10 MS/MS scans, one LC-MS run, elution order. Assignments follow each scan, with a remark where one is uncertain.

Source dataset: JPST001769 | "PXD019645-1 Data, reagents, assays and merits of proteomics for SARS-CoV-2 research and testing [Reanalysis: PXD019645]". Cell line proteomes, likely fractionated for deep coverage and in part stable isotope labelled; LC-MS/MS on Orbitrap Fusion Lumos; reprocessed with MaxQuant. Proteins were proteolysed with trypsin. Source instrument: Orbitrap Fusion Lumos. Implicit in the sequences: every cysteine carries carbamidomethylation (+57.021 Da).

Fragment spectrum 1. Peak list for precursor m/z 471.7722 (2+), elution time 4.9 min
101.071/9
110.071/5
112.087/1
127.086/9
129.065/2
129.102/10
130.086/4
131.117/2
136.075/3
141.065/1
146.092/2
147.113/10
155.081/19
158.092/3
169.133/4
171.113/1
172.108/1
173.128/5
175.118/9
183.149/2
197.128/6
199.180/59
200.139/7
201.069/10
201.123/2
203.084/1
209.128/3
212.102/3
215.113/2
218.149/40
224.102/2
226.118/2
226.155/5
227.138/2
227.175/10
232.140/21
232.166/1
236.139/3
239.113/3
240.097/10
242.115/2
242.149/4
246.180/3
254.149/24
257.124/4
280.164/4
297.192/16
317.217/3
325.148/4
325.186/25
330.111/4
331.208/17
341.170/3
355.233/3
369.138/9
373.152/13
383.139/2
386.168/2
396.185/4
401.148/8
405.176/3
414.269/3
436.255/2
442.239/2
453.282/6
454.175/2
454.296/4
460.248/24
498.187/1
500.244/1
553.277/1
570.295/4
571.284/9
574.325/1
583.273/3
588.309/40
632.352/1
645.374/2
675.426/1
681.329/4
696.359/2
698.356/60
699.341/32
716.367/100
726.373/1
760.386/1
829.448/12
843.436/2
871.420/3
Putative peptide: LIQQEVGR
Match confidence: 75%
Alternatives: LLQQEVGR (prob. 10%); IIQQEVGR (prob. 10%)
Fragment assignments, assuming the first: 101.071 = imm. Q | 112.087 = imm. R-NH3 | 158.092 = y1-NH3 | 175.118 = y1 | 199.180 = a2 | 215.113 = y2-NH3 | 227.175 = b2 | 232.140 = y2 | 242.149 = internal IQ | 257.124 = internal QQ | 331.208 = y3 | 355.233 = b3 | 386.168 = internal QQE | 442.239 = y4-H2O | 460.248 = y4 | 570.295 = y5-H2O | 571.284 = y5-NH3 | 588.309 = y5 | 698.356 = y6-H2O | 699.341 = y6-NH3 | 716.367 = y6 | 829.448 = y7

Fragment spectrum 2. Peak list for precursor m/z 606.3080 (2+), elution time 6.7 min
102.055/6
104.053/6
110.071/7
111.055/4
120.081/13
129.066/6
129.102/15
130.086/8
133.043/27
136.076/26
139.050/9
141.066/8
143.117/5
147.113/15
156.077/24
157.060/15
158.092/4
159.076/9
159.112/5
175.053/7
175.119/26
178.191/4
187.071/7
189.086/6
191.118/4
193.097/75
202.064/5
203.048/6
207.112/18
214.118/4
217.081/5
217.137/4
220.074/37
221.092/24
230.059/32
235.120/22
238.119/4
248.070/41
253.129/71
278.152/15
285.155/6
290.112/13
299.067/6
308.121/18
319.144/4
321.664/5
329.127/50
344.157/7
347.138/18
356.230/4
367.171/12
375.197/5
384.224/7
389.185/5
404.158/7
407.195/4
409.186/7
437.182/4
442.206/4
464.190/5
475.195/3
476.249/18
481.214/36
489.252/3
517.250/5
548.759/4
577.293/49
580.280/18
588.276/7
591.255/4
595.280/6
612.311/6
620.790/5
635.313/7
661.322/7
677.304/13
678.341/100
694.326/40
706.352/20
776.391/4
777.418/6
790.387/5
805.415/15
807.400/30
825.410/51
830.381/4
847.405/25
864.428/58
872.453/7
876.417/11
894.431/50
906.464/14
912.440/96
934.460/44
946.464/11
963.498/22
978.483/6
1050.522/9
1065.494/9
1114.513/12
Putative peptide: RSDLYAVEMK
Match confidence: 90%
Fragment assignments: 102.055 = imm. E | 104.053 = imm. M | 129.102 = y1-H2O | 130.086 = y1-NH3 | 136.076 = imm. Y | 147.113 = y1 | 278.152 = y2 | 389.185 = y3-H2O | 407.195 = y3 | 577.293 = y5 | 635.313 = b5 | 706.352 = b6 | 777.418 = a7 | 805.415 = b7 | 906.464 = a8 | 934.460 = b8 | 1065.494 = b9

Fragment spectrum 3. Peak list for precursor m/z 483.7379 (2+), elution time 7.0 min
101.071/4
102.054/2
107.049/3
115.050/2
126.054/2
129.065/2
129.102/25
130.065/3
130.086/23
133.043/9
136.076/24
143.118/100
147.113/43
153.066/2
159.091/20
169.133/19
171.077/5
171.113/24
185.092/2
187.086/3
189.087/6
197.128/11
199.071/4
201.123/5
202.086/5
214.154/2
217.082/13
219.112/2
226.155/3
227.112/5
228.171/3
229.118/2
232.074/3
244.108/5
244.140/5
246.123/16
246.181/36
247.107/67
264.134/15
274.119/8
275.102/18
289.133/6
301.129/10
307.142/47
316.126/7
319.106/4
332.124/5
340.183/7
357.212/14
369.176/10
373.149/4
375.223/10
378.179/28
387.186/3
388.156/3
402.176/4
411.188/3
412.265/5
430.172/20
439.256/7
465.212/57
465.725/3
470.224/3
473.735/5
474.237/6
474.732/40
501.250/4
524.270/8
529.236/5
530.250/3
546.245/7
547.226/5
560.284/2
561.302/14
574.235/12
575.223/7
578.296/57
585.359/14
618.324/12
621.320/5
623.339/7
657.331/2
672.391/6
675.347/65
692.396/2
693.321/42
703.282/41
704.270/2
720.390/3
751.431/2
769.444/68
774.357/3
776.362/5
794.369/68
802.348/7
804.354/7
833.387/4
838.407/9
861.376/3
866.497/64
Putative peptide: QYGGWEVK
Match confidence: 99%
Fragment assignments: 101.071 = a1 | 102.054 = imm. E | 129.102 = y1-H2O | 130.086 = y1-NH3 | 136.076 = imm. Y | 147.113 = y1 | 159.091 = imm. W | 228.171 = y2-H2O | 246.181 = y2 | 264.134 = a2 | 274.119 = b2-H2O | 275.102 = b2-NH3 | 301.129 = internal GGW | 332.124 = b3-NH3 | 357.212 = y3-H2O | 373.149 = internal GWE | 375.223 = y3 | 430.172 = internal GGWE | 474.732 = precursor-H2O²⁺ | 561.302 = y4 | 574.235 = b5-H2O | 575.223 = b5-NH3 | 618.324 = y5 | 657.331 = y6-H2O | 675.347 = y6 | 703.282 = b6-H2O | 704.270 = b6-NH3 | 802.348 = b7-H2O | 838.407 = y7

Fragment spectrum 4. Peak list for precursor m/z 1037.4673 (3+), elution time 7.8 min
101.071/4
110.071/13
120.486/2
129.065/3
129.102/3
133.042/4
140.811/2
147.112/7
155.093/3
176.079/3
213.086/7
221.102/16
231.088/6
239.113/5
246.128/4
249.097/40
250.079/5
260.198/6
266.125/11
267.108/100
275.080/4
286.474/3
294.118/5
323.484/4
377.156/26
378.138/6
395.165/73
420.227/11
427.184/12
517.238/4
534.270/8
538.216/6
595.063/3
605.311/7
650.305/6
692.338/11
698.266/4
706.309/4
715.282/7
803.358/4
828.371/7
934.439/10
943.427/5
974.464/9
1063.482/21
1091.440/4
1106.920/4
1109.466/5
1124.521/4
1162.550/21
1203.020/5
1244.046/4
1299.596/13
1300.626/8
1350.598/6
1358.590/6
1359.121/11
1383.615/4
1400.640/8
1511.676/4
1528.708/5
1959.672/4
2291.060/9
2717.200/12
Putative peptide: EHQPDVDSSNICTVQTHVENQSANCLK
Match confidence: 99%
Fragment assignments: 101.071 = imm. Q | 110.071 = imm. H | 129.102 = y1-H2O | 133.042 = imm. C(cam) | 147.112 = y1 | 213.086 = internal PD | 239.113 = a2 | 249.097 = b2-H2O | 260.198 = y2 | 266.125 = internal HQ | 267.108 = b2 | 275.080 = internal NC | 377.156 = b3-H2O | 378.138 = b3-NH3 | 395.165 = b3 | 420.227 = y3 | 427.184 = internal PDVD | 517.238 = y4-NH3 | 534.270 = y4 | 605.311 = y5 | 650.305 = y11²⁺ | 692.338 = y6 | 706.309 = b6 | 803.358 = y7-NH3 | 934.439 = y8 | 1063.482 = y9 | 1091.440 = b10-H2O | 1162.550 = y10 | 1244.046 = y22-NH3²⁺ | 1299.596 = y11 | 1383.615 = y12-NH3 | 1400.640 = y12 | 1511.676 = y13-NH3 | 1528.708 = y13

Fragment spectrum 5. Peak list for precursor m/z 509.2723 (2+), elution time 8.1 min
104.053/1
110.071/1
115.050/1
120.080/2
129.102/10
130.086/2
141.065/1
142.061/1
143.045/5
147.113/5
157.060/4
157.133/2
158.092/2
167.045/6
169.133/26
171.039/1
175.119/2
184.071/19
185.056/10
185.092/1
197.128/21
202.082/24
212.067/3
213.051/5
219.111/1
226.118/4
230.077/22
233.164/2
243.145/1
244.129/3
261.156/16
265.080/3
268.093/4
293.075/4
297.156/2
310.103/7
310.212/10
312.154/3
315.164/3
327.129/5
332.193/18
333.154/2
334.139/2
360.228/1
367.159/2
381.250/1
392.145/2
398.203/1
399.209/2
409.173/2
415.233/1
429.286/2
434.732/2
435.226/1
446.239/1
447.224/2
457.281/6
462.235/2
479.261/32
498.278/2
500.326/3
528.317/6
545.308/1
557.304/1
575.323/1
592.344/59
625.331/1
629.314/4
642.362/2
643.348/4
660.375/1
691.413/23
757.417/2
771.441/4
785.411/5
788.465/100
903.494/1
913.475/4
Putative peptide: NDPVLFANK
Match confidence: 99%
Fragment assignments: 120.080 = imm. F | 129.102 = y1-H2O | 130.086 = y1-NH3 | 147.113 = y1 | 169.133 = internal PV-CO | 197.128 = internal PV | 202.082 = a2 | 212.067 = b2-H2O | 213.051 = b2-NH3 | 219.111 = internal FA | 230.077 = b2 | 243.145 = y2-H2O | 244.129 = y2-NH3 | 261.156 = y2 | 310.103 = b3-NH3 | 310.212 = internal PVL | 312.154 = internal DPV | 315.164 = y3-NH3 | 327.129 = b3 | 332.193 = y3 | 333.154 = internal FAN | 360.228 = internal VLF | 409.173 = b4-NH3 | 446.239 = internal LFAN | 457.281 = internal PVLF | 462.235 = y4-NH3 | 479.261 = y4 | 528.317 = internal PVLFA | 575.323 = y5-NH3 | 592.344 = y5 | 642.362 = internal PVLFAN | 691.413 = y6 | 771.441 = y7-NH3 | 788.465 = y7 | 903.494 = y8

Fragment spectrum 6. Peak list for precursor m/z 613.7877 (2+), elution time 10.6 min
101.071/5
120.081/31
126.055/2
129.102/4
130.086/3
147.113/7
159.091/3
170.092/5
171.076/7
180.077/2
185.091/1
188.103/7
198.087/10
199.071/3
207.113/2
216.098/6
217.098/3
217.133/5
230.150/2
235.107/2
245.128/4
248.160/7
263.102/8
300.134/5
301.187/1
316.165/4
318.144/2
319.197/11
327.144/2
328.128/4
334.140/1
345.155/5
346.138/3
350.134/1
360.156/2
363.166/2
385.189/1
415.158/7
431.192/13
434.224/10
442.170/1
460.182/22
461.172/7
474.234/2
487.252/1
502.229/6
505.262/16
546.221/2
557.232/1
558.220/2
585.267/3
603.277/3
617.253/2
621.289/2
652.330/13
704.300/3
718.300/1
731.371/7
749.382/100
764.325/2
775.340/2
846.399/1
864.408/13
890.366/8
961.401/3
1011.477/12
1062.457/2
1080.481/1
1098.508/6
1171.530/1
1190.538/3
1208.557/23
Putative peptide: no reliable match

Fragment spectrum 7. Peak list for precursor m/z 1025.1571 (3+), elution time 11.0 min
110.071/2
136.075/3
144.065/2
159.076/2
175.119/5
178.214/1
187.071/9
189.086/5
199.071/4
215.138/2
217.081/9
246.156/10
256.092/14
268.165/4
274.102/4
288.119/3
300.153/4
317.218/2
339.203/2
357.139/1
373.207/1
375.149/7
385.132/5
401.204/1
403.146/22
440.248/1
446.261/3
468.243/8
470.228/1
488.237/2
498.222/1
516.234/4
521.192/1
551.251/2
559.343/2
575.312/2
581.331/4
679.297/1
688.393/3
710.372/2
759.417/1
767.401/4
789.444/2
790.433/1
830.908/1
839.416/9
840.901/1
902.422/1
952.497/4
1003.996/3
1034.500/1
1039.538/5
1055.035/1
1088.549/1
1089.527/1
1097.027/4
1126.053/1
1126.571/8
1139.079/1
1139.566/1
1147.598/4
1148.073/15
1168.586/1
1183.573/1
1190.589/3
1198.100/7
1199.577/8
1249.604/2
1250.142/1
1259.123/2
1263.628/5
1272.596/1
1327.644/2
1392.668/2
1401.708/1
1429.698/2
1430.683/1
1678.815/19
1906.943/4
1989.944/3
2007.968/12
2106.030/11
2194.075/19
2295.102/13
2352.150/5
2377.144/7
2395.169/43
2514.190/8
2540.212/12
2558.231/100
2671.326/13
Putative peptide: DTGEIYTTSVTLDREEHSSYTLTVEAR
Match confidence: 99%
Fragment assignments: 110.071 = imm. H | 136.075 = imm. Y | 159.076 = internal TG | 175.119 = y1 | 187.071 = internal GE | 189.086 = a2 | 199.071 = b2-H2O | 215.138 = internal TL | 217.081 = b2 | 246.156 = y2 | 256.092 = b3-H2O | 274.102 = b3 | 288.119 = internal TGE | 300.153 = internal GEI | 375.149 = a4 | 385.132 = b4-H2O | 401.204 = internal TGEI | 403.146 = b4 | 468.243 = y8-NH3²⁺ | 488.237 = a5 | 498.222 = b5-H2O | 516.234 = b5 | 575.312 = y5 | 679.297 = b6 | 688.393 = y6 | 789.444 = y7 | 830.908 = y14-NH3²⁺ | 839.416 = y14²⁺ | 952.497 = y8 | 1003.996 = y17²⁺ | 1039.538 = y9 | 1097.027 = y19²⁺ | 1126.571 = y10 | 1198.100 = y21²⁺ | 1263.628 = y11 | 1327.644 = y23-NH3²⁺ | 1392.668 = y12 | 1989.944 = y17-NH3 | 2106.030 = y18 | 2377.144 = y21-H2O | 2395.169 = y21 | 2540.212 = y22-H2O | 2558.231 = y22 | 2671.326 = y23

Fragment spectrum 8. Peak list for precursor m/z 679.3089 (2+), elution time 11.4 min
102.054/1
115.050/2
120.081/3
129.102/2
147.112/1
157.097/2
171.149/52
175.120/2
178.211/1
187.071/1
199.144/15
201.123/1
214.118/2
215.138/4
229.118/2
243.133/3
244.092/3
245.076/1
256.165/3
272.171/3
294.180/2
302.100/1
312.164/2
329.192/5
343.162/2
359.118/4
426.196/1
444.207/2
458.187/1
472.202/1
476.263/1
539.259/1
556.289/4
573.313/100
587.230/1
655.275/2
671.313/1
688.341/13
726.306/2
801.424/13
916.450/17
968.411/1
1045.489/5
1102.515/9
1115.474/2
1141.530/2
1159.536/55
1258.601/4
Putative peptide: LEFNQAMDDFK
Match confidence: 90%
Fragment assignments: 102.054 = imm. E | 120.081 = imm. F | 129.102 = y1-H2O | 147.112 = y1 | 215.138 = a2 | 243.133 = b2 | 294.180 = y2 | 655.275 = y5 | 726.306 = y6 | 968.411 = y8 | 1115.474 = y9

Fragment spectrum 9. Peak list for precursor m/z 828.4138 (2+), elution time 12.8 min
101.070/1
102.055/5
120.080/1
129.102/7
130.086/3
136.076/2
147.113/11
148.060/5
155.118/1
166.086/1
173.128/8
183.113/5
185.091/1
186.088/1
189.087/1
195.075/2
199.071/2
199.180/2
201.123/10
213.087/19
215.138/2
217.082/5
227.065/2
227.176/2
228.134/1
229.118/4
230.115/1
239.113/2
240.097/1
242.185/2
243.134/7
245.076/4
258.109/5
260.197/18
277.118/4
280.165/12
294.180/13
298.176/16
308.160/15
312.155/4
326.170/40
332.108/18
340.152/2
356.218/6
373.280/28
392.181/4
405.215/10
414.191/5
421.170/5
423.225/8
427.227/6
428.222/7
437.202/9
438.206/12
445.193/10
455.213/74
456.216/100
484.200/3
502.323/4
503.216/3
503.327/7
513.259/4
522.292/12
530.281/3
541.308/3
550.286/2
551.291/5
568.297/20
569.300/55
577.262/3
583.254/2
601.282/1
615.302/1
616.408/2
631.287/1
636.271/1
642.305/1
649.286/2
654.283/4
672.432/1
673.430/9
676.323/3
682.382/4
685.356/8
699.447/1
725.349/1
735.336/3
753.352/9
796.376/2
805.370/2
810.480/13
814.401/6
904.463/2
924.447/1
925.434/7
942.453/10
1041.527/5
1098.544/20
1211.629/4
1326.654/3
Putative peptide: LSEDLGVQEYVEFK
Match confidence: 99%
Fragment assignments: 101.070 = imm. Q | 102.055 = imm. E | 120.080 = imm. F | 129.102 = y1-H2O | 130.086 = y1-NH3 | 136.076 = imm. Y | 147.113 = y1 | 173.128 = a2 | 183.113 = b2-H2O | 201.123 = b2 | 294.180 = y2 | 312.155 = b3-H2O | 332.108 = internal SED | 392.181 = internal EYV | 405.215 = y3-H2O | 421.170 = internal QEY | 423.225 = y3 | 445.193 = b4 | 522.292 = y4 | 615.302 = b6 | 685.356 = y5 | 814.401 = y6 | 924.447 = y7-H2O | 925.434 = y7-NH3 | 942.453 = y7 | 1041.527 = y8 | 1098.544 = y9 | 1211.629 = y10 | 1326.654 = y11

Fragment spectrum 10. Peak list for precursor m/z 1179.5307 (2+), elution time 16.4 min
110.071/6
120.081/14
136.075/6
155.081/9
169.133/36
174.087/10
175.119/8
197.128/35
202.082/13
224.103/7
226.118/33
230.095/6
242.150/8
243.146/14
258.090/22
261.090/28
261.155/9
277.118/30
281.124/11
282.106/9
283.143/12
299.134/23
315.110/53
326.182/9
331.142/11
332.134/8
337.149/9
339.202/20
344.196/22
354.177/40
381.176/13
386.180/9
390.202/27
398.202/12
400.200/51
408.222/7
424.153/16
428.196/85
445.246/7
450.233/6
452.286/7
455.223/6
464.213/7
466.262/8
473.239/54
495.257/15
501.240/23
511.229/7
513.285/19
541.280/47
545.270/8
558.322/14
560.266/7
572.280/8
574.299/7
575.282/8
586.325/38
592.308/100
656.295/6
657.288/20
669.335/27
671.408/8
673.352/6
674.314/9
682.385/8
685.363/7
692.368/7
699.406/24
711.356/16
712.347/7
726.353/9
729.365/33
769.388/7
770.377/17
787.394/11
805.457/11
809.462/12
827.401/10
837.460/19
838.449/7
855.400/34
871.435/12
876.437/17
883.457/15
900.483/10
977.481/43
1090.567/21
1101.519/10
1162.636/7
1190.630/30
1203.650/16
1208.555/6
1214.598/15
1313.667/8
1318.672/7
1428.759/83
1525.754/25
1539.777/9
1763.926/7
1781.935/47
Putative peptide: MEYFFDPDVLTEGELAPNDR
Match confidence: 90%
Fragment assignments: 120.081 = imm. F | 136.075 = imm. Y | 175.119 = y1 | 261.090 = b2 | 386.180 = y3-H2O | 424.153 = b3 | 501.240 = y4 | 572.280 = y5 | 685.363 = y6 | 871.435 = y8 | 1101.519 = y10 | 1214.598 = y11 | 1313.667 = y12 | 1525.754 = y14